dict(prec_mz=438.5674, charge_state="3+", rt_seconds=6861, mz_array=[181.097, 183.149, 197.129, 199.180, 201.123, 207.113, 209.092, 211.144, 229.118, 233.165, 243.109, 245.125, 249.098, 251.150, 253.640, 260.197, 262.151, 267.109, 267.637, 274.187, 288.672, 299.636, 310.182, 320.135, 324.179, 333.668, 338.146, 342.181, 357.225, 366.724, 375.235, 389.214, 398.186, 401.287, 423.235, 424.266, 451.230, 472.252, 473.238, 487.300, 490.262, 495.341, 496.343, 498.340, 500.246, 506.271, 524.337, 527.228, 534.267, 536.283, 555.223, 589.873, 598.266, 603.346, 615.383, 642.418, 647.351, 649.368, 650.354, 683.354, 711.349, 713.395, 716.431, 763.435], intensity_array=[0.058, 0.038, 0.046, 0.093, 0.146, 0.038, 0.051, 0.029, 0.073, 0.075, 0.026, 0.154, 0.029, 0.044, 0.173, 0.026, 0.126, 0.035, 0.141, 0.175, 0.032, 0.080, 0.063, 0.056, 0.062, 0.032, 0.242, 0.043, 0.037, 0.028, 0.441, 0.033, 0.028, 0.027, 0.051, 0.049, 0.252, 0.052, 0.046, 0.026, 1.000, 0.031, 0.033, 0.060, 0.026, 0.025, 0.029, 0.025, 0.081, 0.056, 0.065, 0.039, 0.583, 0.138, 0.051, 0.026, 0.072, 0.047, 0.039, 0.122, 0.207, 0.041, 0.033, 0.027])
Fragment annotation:
262.151 → y2+ +SR
375.235 → y3+ +L
490.262 → y4+ +D
603.346 → y5+ +I
716.431 → y6+ +L
338.146 → b3+ +AEH
451.230 → b4+ +L
598.266 → b5+ +M[Oxidation]
299.636 → b5++
711.349 → b6+ +L
245.125 → y2-NH3+
357.225 → y3-H2O+
472.252 → y4-H2O+
473.238 → y4-NH3+
423.235 → y7-H2O++
320.135 → b3-H2O+
534.267 → b5-CH4SO+
647.351 → b6-CH4SO+
683.354 → a6+
201.123 → internal-LS
229.118 → internal-ID
249.098 → internal-EH-H2O
251.150 → internal-HL
267.109 → internal-EH
398.186 → internal-HLM[Oxidation]
527.228 → internal-EHLM[Oxidation]
First choice: AEHLM[Oxidation]LIDLSR
ID confidence: 99%
Also possible: none
Modified residues: oxidation on M5
Theoretical neutral mass: 1312.6809 Da
Error: -0.4 ppm
Bond coverage: 7 of 10
Order not fixed by the main ion series: A1-H3, S10-R11

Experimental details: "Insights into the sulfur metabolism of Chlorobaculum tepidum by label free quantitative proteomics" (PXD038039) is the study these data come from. Species of origin: Chlorobaculum tepidum TLS. Sample details: material: whole cell lysate; time: 20 hours post incubation. Proteins were subjected to digestion with trypsin. Which fragmentation method? HCD.